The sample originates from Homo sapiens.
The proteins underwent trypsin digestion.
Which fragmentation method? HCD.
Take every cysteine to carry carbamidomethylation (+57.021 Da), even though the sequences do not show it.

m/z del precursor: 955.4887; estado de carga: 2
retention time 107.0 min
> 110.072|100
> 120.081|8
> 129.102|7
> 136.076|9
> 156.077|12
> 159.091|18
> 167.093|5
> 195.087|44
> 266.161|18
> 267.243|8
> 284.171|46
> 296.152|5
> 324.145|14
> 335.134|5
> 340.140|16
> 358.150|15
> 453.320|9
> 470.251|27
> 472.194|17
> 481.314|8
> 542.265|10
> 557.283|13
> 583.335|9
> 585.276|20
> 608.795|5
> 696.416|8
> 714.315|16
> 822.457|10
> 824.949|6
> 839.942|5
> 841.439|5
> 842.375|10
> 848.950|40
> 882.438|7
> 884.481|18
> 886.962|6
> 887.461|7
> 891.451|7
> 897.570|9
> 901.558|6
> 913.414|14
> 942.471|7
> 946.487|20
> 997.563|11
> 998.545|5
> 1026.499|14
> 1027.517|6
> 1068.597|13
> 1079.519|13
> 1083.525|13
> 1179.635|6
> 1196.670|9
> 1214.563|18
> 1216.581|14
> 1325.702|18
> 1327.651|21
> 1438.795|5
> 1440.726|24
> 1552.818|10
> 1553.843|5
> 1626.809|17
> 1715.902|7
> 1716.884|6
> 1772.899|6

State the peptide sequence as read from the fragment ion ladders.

In neutral form, the 2+ precursor at m/z 955.4887 has a mass of 1908.963 Da.

In the y series, reading runs from the C-terminus and begins at water plus a proton (19.018):
y2 284.171: +265.153 = tentatively H + K, order unknown
y3 470.251: +186.080 = W
y4 583.335: +113.084 = L/I
y5 696.416: +113.081 = L/I
y7 884.481: +188.065 = tentatively G + M, or S + T, order unknown
y8 997.563: +113.082 = L/I
y9 1068.597: +71.034 = A
y10 1196.670: +128.073 = Q
y11 1325.702: +129.032 = E
y12 1438.795: +113.093 = L/I
y14 1715.902: +277.107 = tentatively N + Y, order unknown
Mass difference, last y ion to MH+: 194.07 = tentatively G + H, order unknown

b series read N-terminus first; origin at a proton (1.007):
b2 195.087: +194.080 = tentatively G + H, order unknown
b3 358.150: +163.063 = Y
b4 472.194: +114.044 = N
b5 585.276: +113.082 = L/I
b6 714.315: +129.039 = E
b7 842.375: +128.060 = Q
b8 913.414: +71.039 = A
b9 1026.499: +113.085 = L/I
b10 1083.525: +57.026 = G
b11 1214.563: +131.038 = M
b12 1327.651: +113.088 = L/I
b13 1440.726: +113.075 = L/I
b14 1626.809: +186.083 = W
The last b ion falls 265.15 short of MH+ minus water, which corresponds to tentatively H + K, order unknown

Combined: [194.080]YNLEQALGMLLW[265.153]. These steps give only the mass of each gap. Each L may be isoleucine.

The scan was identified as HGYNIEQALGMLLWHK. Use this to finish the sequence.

194.080 = HG (calculated 194.080)
265.153 = HK (calculated 265.154)
Its calculated mass is 1908.967 Da, and the precursor gives 1908.963.

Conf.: 0.99
Fragment assignments: imm(H) at 110.072; y1-H2O at 129.102; imm(Y) at 136.076; imm(W) at 159.091; a2 at 167.093; b2 at 195.087; y2-H2O at 266.161; y2 at 284.171; internal WH-CO at 296.152; internal WH at 324.145; internal GYN at 335.134; b3-H2O at 340.140; b3 at 358.150; y3 at 470.251; b4 at 472.194; b10++ at 542.265; a5 at 557.283; y4 at 583.335; b5 at 585.276; y5 at 696.416; b6 at 714.315; b7 at 842.375; b15++ at 882.438; y7 at 884.481; y15++ at 886.962; y15++ iso1 at 887.461; b8 at 913.414; p-H2O++ at 946.487; y8 at 997.563; b9 at 1026.499; y9 at 1068.597; b10 at 1083.525; y10-NH3 at 1179.635; y10 at 1196.670; b11 at 1214.563; y11 at 1325.702; b12 at 1327.651; y12 at 1438.795; b13 at 1440.726; y13 at 1552.818; b14 at 1626.809; y14 at 1715.902; y15 at 1772.899